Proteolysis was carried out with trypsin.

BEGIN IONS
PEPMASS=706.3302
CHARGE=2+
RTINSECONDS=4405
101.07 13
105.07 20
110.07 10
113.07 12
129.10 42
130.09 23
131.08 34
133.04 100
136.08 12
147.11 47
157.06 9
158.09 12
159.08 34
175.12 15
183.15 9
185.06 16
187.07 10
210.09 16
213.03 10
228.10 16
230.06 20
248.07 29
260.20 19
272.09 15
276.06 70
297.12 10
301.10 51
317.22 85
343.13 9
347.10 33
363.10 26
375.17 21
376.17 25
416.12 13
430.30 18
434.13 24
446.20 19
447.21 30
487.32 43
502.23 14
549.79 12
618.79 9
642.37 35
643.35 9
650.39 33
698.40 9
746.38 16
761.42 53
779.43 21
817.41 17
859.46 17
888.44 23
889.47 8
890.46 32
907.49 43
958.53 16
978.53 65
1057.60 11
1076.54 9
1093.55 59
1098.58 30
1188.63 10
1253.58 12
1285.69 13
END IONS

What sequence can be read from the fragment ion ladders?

With m/z 706.3302 and charge 2+, the precursor has a neutral mass of 1410.646 Da.

The y-ion series, read from the C-terminus, with a start of 19.018 (water plus a proton):
y1 147.11: +128.09 = K
y2 260.20: +113.09 = L/I
y3 317.22: +57.02 = G
y4 430.30: +113.08 = L/I
y5 487.32: +57.02 = G
y6 650.39: +163.07 = Y
y7 779.43: +129.04 = maybe E
y8 907.49: +128.06 = Q
y9 978.53: +71.04 = A
y10 1093.55: +115.02 = D
y11 1253.58: +160.03 = C(+57.02)
Spacing between the final y ion and MH+: 158.07 = a gap that could be A + S, or G + T

b ions, from the N-terminus, starting at a proton (1.007):
b2 159.08: +158.07 = a gap that could be A + S, or G + T
b4 434.13: +275.05 = a gap that could be C(+57.02) + D

Partial sequence: {158.07}C(+57.02)DAQ{129.04}YGLGLK. I and L are not distinguished.

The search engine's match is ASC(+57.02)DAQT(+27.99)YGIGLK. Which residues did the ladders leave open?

158.07 = AS (calculated 158.069)
129.04 = T(+27.99) (calculated 129.043)
The whole peptide comes to 1410.645 Da, against 1410.646 measured.

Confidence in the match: strong, 90%
Assigned peaks:
147.11,y1 +K
260.20,y2 +L
317.22,y3 +G
430.30,y4 +I
487.32,y5 +G
650.39,y6 +Y
779.43,y7 +T(+27.99)
907.49,y8 +Q
978.53,y9 +A
1093.55,y10 +D
1253.58,y11 +C(+57.02)
159.08,b2 +AS
434.13,b4 +C(+57.02)D
129.10,y1-18
130.09,y1-17
761.42,y7-18
890.46,y8-17
618.79,y11-17^2
301.10,b3-18
416.12,b4-18
131.08,a2
187.07,int. DA
230.06,int. SC(+57.02)-18
248.07,int. SC(+57.02)
276.06,int. C(+57.02)D
347.10,int. C(+57.02)DA
363.10,int. SC(+57.02)D
101.07,Imm-Q
133.04,Imm-C(cam)
136.08,Imm-Y